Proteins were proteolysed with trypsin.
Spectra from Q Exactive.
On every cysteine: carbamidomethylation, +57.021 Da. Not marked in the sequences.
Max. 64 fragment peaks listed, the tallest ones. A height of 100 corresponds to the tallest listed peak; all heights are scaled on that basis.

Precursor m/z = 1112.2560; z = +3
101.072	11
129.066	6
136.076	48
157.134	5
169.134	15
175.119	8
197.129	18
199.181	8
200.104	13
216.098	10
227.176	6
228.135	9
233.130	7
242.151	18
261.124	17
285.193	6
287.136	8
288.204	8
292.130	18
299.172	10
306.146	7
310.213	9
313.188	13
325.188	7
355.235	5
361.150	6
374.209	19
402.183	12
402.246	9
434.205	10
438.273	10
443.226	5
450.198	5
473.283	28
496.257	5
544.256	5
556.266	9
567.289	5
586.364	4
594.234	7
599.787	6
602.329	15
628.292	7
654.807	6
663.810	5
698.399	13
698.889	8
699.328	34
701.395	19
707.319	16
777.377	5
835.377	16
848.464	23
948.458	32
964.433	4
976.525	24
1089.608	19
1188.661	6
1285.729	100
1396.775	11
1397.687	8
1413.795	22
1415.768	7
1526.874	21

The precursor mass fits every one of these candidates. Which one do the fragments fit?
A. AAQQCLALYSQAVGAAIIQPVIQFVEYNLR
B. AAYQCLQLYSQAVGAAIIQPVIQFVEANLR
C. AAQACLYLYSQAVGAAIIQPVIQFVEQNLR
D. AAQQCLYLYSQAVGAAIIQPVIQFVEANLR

Select B (AAYQCLQLYSQAVGAAIIQPVIQFVEANLR). Looking at matched b and y ions, we get 3 for A, 18 for B, 3 for C and 15 for D.

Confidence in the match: 99%
Annotated peaks: {"101.072": "imm Q", "129.066": "internal-GA", "136.076": "imm Y", "169.134": "internal-PV-CO", "175.119": "y1", "197.129": "internal-PV", "199.181": "internal-II-CO", "200.104": "internal-QA", "216.098": "internal-SQ", "227.176": "internal-II", "228.135": "internal-NL", "242.151": "internal-LQ", "287.136": "internal-SQA", "288.204": "y2", "292.130": "internal-YQ", "299.172": "internal-QAV", "306.146": "b3", "310.213": "internal-PVI", "313.188": "internal-GAAI", "325.188": "internal-QPV", "355.235": "internal-LQL", "402.183": "internal-QCL", "402.246": "y3", "434.205": "b4", "438.273": "internal-IQPV", "450.198": "internal-YSQA", "473.283": "y4", "594.234": "b5", "602.329": "y5", "698.399": "y12-H2O++", "698.889": "y12-NH3++", "701.395": "y6", "707.319": "b6", "835.377": "b7", "848.464": "y7", "948.458": "b8", "976.525": "y8", "1089.608": "y9", "1285.729": "y11", "1396.775": "y12-NH3", "1413.795": "y12", "1526.874": "y13"}